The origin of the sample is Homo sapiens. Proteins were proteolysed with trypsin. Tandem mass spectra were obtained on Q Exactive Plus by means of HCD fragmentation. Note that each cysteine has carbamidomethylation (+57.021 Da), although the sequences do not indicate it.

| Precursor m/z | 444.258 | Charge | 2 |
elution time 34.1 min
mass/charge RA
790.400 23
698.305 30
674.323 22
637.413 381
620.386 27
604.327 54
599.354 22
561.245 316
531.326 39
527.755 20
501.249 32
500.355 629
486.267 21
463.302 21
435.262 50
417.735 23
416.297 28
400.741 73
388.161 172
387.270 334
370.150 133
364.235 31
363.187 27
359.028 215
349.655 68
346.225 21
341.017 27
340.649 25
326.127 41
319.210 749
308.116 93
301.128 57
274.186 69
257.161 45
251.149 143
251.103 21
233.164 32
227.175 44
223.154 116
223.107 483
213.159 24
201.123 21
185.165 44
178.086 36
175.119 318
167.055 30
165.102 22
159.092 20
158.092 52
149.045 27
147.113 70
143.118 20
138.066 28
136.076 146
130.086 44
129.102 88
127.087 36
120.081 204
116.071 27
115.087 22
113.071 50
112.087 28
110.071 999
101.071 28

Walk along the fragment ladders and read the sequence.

Precursor m/z 444.258 at 2+ works out to 886.501 Da neutral mass.

The y ions, taken from the C-terminus, build up from water plus a proton (19.018):
y1 175.119: +156.101 = R
y2 274.186: +99.067 = V
y3 387.270: +113.084 = L/I
y4 500.355: +113.085 = L/I
y5 637.413: +137.058 = H
Delta (MH+ - last y): 250.10 = maybe S + Y; order not shown

b-ion ladder, read starting at the N-terminus, from a single proton (1.007):
b2 251.103: +250.096 = maybe S + Y; order not shown
b3 388.161: +137.058 = H
b4 501.249: +113.088 = L/I
Last b ion to MH+ minus water: 368.25 = a gap, left open

Partial sequence: <250.096>HLLVR. Any L could be I.

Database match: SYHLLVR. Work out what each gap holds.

250.096 Da is SY, whose residues add up to 250.095.
The peptide's calculated mass is 886.502 Da.

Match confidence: very high, 99%
Fragment ions: {"175.12": "y1+", "274.19": "y2+", "387.27": "y3+", "500.36": "y4+", "637.41": "y5+", "319.21": "y5++", "400.74": "y6++", "251.10": "b2+", "388.16": "b3+", "501.25": "b4+", "158.09": "y1-NH3+", "257.16": "y2-NH3+", "620.39": "y5-NH3+", "370.15": "b3-H2O+", "223.11": "a2+", "185.17": "int LV-CO", "213.16": "int LV", "223.15": "int HL-CO", "227.18": "int LL", "251.15": "int HL", "301.13": "int YH", "364.24": "int HLL", "463.30": "int HLLV", "110.07": "imm H", "112.09": "imm R-NH3", "136.08": "imm Y"}